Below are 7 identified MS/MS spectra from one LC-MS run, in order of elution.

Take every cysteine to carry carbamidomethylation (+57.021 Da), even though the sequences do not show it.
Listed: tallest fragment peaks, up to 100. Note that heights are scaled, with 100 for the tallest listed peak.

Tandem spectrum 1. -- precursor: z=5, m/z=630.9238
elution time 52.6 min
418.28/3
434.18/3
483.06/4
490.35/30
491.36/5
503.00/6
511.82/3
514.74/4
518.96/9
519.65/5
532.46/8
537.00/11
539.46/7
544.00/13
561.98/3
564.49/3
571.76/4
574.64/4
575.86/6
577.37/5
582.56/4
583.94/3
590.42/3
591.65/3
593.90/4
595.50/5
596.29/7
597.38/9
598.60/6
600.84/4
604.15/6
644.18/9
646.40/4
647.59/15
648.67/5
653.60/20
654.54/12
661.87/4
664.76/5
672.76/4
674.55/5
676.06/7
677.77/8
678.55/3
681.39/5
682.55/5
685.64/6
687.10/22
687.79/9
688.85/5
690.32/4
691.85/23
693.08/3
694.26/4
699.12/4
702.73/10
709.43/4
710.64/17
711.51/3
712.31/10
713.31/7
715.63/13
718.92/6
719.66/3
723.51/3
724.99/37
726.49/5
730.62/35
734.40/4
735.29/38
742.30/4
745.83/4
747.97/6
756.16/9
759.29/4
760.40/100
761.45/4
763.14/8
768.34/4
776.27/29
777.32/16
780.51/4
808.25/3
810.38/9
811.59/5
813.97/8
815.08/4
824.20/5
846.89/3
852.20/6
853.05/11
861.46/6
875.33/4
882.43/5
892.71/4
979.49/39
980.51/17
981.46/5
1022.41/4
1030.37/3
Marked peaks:
434.18: y4
597.38: y5 +Y
712.31: y6 +D
882.43: y8 +GI
979.49: y9 +P
490.35: y9^2
810.38: y22^3
853.05: y23^3 +Q
691.85: b18^3
724.99: b19^3 +V
776.27: b21^3 +PG
710.64: b13^2 or y19^3
980.51: y9 isotope
Best match: ITENHQVSIIAGRPMHCQVPGIDYSLSK [0.99]
Formula: C136H220N40O42S2
Calculated monoisotopic mass: 3149.5750 Da
Precursor mass error: +2.4 ppm
Order taken from the database: I1-H5, V7-Q18, S25-K28

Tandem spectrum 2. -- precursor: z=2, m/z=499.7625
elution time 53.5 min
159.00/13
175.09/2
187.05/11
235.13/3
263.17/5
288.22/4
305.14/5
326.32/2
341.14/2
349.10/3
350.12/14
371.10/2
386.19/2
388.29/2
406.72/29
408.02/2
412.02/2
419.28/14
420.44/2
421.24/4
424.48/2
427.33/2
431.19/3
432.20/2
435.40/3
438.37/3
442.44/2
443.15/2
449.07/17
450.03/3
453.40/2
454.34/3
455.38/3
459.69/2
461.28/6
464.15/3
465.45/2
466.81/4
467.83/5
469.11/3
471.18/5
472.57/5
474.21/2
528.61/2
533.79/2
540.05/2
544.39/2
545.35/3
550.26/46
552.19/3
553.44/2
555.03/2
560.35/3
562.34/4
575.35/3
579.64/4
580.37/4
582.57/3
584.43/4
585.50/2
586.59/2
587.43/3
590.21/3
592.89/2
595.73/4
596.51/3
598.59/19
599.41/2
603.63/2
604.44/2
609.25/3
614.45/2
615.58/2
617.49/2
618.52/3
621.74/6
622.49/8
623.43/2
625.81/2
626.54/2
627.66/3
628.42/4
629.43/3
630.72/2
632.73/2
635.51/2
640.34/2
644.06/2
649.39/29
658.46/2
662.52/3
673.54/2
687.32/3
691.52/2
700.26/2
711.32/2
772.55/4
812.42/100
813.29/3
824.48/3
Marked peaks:
288.22: y2 +LR
419.28: y3 +M
550.26: y4 +M
649.39: y5 +V
812.42: y6 +Y
406.72: y6^2
187.05: b2 +SV
350.12: b3 +Y
449.07: b4 +V
580.37: b5 +M
711.32: b6 +M
824.48: b7 +L
431.19: b4-H2O
562.34: b5-H2O
159.00: a2
420.44: y3 isotope
450.03: b4 isotope
813.29: y6 isotope
Best match: SVYVMMLR [0.99]
Formula: C44H75N11O11S2
Calculated monoisotopic mass: 997.5089 Da
Precursor mass error: +1.6 ppm
Order taken from the database: S1-V2

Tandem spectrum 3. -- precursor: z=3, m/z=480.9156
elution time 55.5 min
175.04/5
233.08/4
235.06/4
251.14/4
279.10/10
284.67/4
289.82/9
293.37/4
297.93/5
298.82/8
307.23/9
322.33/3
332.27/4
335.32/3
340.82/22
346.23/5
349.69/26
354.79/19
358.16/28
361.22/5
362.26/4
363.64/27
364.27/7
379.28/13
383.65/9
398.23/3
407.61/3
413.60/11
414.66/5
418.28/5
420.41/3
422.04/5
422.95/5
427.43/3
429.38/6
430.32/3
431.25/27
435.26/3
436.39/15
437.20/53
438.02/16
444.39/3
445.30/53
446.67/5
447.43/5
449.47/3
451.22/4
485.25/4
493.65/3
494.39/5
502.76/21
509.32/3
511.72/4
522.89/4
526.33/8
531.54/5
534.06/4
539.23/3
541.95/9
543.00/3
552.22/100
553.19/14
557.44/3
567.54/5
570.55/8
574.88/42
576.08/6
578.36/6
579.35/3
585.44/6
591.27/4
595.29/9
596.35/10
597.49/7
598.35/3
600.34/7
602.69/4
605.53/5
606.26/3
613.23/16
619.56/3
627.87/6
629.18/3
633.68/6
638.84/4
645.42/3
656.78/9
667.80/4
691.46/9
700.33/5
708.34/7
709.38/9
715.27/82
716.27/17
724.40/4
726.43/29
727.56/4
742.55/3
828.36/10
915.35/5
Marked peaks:
175.04: y1 +R
437.20: y3 +FD
552.22: y4 +D
715.27: y5 +Y
358.16: y5^2
828.36: y6 +I
915.35: y7 +S
656.78: y10^2 +LHF
379.28: b3 +KLH
526.33: b4 +F
613.23: b5 +S
307.23: b5^2
726.43: b6 +I
363.64: b6^2
445.30: b7^2 +Y
502.76: b8^2 +D
361.22: b3-H2O
595.29: b5-H2O
709.38: b6-NH3
354.79: b6-H2O^2
436.39: b7-H2O^2
438.02: y3 isotope
553.19: y4 isotope
716.27: y5 isotope
727.56: b6 isotope
Best match: KLHFSIYDFDR [0.99]
Formula: C68H97N17O18
Calculated monoisotopic mass: 1439.7197 Da
Precursor mass error: +3.6 ppm
Order taken from the database: L2-H3, F9-D10

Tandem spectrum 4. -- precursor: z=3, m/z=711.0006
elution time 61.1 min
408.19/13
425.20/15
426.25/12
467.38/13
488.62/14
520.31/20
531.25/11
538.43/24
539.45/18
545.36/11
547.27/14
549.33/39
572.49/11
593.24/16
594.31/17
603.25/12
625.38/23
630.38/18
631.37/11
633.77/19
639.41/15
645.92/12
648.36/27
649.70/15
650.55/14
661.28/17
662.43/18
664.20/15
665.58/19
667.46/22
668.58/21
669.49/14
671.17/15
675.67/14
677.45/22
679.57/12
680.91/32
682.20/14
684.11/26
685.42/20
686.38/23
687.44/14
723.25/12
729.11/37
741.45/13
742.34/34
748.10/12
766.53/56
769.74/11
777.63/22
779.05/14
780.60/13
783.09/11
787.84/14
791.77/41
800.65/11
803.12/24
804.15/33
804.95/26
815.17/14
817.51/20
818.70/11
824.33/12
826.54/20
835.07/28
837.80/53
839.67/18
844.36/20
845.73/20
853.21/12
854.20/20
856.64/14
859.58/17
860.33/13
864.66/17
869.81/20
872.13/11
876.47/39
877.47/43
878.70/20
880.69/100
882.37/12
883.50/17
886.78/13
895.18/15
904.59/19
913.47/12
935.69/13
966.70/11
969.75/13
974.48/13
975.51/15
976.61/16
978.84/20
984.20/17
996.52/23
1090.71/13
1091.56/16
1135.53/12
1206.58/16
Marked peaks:
549.33: y5
648.36: y6 +V
996.52: y9 +YNA
1135.53: b12
742.34: b15^2 +YNA
630.38: y6-H2O
531.25: b6-H2O or y5-H2O
791.77: b16^2 or y15^2
Best match: ESASSSEVTSAVYNAVSEGTR [0.90]
Formula: C86H139N25O38
Calculated monoisotopic mass: 2129.9713 Da
Precursor mass error: +4.1 ppm
From protein: Zinc transporter ZIP6 (Slc39a6, Q8C145)
Species: Mus musculus
Order taken from the database: E1-V12, Y13-A15, S17-R21

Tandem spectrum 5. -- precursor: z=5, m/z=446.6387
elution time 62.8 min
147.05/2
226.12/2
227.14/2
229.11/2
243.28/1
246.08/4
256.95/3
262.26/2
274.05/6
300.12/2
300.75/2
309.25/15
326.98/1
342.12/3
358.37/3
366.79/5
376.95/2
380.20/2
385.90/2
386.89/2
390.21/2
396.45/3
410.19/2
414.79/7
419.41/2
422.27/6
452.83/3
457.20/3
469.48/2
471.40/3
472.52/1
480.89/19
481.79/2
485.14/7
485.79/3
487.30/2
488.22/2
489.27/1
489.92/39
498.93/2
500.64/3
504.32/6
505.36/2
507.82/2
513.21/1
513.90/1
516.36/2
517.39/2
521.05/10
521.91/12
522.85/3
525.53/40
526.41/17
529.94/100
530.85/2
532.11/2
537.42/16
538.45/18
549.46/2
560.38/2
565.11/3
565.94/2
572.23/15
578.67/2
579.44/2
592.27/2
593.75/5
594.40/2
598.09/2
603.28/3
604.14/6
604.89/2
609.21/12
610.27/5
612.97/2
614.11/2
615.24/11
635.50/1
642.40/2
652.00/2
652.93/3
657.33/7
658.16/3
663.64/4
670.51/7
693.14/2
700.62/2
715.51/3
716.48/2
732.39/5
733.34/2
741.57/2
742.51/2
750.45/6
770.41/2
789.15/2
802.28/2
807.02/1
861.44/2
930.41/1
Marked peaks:
504.32: y4
309.25: y5^2 +L
732.39: y6 +D
861.44: y7 +E
480.89: y8^2 +V
537.42: y9^2 +L
572.23: y14^3
615.24: y15^3 +E
274.05: b2 +LC
538.45: b13^3
609.21: y15-H2O^3
246.08: a2
505.36: y4 isotope
733.34: y6 isotope
Best match: LCIEHFDKLLVEDLNKDK [0.99]
Formula: C99H161N25O31S
Calculated monoisotopic mass: 2228.1511 Da
Precursor mass error: +2.7 ppm
Order taken from the database: L1-C2, H5-L9, N15-K18

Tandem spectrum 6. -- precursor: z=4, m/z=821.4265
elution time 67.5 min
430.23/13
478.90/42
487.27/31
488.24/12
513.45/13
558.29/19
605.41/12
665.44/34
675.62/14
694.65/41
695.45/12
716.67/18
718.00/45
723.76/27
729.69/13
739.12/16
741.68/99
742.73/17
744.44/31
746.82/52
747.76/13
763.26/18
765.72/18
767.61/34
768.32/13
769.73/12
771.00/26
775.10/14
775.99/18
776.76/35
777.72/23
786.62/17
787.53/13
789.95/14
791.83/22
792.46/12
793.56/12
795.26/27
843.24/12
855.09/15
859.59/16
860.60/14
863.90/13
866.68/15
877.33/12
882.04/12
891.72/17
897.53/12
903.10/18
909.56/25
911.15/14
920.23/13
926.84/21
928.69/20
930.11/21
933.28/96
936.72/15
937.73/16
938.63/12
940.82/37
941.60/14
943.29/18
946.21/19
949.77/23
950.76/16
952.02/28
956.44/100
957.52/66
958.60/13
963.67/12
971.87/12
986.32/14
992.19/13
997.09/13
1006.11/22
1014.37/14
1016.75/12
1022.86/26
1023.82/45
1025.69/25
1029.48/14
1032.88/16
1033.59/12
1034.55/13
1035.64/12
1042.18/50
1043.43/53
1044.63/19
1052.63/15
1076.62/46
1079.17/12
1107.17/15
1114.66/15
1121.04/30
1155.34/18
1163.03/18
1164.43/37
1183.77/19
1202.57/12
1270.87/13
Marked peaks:
430.23: y4
487.27: y5 +G
558.29: y6 +A
744.44: y7 +W
956.44: y9 +PD
478.90: y9^2
1043.43: y10 +S
1114.66: y11 +A
986.32: y20^2
1052.63: b10
949.77: b18^2
1006.11: b19^2 +L
1121.04: b22^2 +ASA
1164.43: b23^2 +S
605.41: b6-H2O
859.59: y18^2 or y8
1034.55: y21^2 or b10-H2O
488.24: y5 isotope
957.52: y9 isotope
1044.63: y10 isotope
Best match: TPPTLLSTLQYPRPSSGTLASASPDWAGPGTR [0.90]
Formula: C145H228N40O47
Calculated monoisotopic mass: 3281.6681 Da
Precursor mass error: +2.7 ppm
From protein: Disabled homolog 2-interacting protein (Dab2ip, Q3UHC7)
Species: Mus musculus
Order taken from the database: T1-Q10, Y11-P12, R13-T18, A20-S21, P24-D25, P29-R32

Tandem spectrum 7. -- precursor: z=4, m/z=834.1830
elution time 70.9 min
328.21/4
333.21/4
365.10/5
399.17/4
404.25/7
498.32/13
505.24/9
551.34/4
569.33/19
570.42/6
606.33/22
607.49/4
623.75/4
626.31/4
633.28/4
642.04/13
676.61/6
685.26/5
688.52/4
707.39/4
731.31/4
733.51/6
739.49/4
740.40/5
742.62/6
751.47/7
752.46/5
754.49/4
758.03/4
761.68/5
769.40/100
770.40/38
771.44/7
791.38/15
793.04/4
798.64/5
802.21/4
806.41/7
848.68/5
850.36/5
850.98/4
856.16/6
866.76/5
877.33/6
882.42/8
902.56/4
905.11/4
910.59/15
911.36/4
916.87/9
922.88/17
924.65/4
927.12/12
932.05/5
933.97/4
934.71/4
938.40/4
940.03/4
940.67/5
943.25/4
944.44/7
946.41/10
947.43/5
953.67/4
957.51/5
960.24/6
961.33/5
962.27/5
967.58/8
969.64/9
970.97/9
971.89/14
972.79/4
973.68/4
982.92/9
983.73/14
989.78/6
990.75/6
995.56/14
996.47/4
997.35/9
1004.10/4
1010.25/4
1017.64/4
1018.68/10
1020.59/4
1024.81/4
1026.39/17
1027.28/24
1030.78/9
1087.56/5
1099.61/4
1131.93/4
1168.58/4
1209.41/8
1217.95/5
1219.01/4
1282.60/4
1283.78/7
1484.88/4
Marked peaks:
333.21: y3 +SAR
404.25: y4 +A
505.24: y5 +T
606.33: y6 +T
769.40: y7 +Y
882.42: y8 +I
969.64: y9 +S
1282.60: y12 +PES
791.38: y15^2 +VLS
922.88: y26^3
946.41: y27^3 +A
328.21: b5
399.17: b6 +A
498.32: b7 +V
569.33: b8 +A
626.31: b9 +G
739.49: b10 +L
1099.61: b13 +ECA
982.92: b21^2
551.34: b8-H2O
570.42: b8 isotope
607.49: y6 isotope
770.40: y7 isotope
Best match: GGAAAAVAGLECASLLDKPVLSPESSIYTTASAR [0.99]
Formula: C143H237N39O50S
Calculated monoisotopic mass: 3332.6922 Da
Precursor mass error: +3.2 ppm
Order taken from the database: G1-A5, E11-A13, S14-P19, V20-L21, P23-S25, S32-R34

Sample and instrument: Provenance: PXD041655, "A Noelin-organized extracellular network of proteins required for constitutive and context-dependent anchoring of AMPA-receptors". The study's record names Mus musculus and Rattus norvegicus. Experimental condition: method: Orbitrap Elite, nanoLC-MS/MS, CID top-10, positive; genotype: Noelin-1 knockout; treatment: affinity purification with anti-Noelin-1 antibody (commercial). The protease here was trypsin. Tandem mass spectra were obtained by CID. Fragment m/z values are accurate only to about 0.5.